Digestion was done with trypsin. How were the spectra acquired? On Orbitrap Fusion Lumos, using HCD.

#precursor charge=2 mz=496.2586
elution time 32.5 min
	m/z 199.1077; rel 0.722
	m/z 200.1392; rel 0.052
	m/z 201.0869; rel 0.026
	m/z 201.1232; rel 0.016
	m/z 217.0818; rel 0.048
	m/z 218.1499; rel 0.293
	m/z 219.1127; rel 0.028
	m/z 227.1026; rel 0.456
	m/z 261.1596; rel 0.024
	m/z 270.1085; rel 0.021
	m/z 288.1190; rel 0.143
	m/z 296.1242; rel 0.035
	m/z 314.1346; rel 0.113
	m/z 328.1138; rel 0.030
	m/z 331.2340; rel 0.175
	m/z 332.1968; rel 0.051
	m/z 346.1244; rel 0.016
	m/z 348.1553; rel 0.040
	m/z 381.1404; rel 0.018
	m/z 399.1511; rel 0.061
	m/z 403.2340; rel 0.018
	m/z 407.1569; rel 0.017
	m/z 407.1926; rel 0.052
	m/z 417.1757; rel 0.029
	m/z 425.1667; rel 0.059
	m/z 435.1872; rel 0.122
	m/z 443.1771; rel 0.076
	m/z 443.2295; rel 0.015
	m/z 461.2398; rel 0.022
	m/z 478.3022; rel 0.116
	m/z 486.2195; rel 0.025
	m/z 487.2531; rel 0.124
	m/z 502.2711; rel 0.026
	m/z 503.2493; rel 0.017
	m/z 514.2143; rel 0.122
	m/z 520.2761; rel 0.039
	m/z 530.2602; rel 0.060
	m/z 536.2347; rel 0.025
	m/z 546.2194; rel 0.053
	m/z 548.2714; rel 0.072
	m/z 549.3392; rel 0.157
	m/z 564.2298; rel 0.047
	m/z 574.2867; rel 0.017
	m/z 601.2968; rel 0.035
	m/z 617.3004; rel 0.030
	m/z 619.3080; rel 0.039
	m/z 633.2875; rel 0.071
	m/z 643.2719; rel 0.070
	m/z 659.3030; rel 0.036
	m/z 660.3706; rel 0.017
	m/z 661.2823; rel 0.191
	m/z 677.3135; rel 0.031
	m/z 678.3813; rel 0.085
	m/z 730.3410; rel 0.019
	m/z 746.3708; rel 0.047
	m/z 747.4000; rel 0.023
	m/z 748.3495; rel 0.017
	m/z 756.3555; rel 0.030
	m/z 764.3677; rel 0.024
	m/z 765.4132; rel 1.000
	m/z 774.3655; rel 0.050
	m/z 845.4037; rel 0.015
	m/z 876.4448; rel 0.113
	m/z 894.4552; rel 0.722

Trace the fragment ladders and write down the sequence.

The neutral mass is 990.503 Da for the 2+ precursor at m/z 496.2586.

y ladder (C-terminus first), start = water + proton (19.018):
y2 218.1499: +199.1321 = a gap that could be A + K
y3 331.2340: +113.0841 = L/I
y4 478.3022: +147.0682 = F
y5 549.3392: +71.0370 = A
y6 678.3813: +129.0421 = E
y7 765.4132: +87.0319 = S
y8 894.4552: +129.0420 = E
Gap between the last y ion and the whole peptide (MH+): 97.05 = P

b series read N-terminus first; origin at a proton (1.007):
b2 227.1026: +226.0953 = a gap that could be E + P
b3 314.1346: +87.0320 = S
b4 443.1771: +129.0425 = E
b5 514.2143: +71.0372 = A
b6 661.2823: +147.0680 = F
b7 774.3655: +113.0832 = L/I
b8 845.4037: +71.0382 = A
MH+ minus water minus the last b ion: 128.10 = K

The sequence assigned to this spectrum is PESEAFLAK, and its computed mass is 990.502 Da. The steps do not tell L from I, so the letters chosen there are not shown by the ladders.

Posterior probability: 0.99
Assigned peaks: 199.1077 (a2), 200.1392 (y2-H2O), 201.0869 (EA internal), 201.1232 (y2-NH3), 217.0818 (ES internal), 218.1499 (y2), 219.1127 (AF internal), 227.1026 (b2), 261.1596 (FL internal), 270.1085 (SEA-H2O internal), 288.1190 (SEA internal), 296.1242 (b3-H2O), 314.1346 (b3), 328.1138 (ESE-H2O internal), 331.2340 (y3), 332.1968 (AFL internal), 346.1244 (ESE internal), 348.1553 (EAF internal), 403.2340 (AFLA internal), 425.1667 (b4-H2O), 435.1872 (SEAF internal), 443.1771 (b4), 461.2398 (EAFL internal), 478.3022 (y4), 486.2195 (a5), 487.2531 (parent-H2O²⁺), 514.2143 (b5), 549.3392 (y5), 633.2875 (a6), 643.2719 (b6-H2O), 660.3706 (y6-H2O), 661.2823 (b6), 678.3813 (y6), 746.3708 (a7), 747.4000 (y7-H2O), 756.3555 (b7-H2O), 765.4132 (y7), 774.3655 (b7), 845.4037 (b8), 876.4448 (y8-H2O), 894.4552 (y8)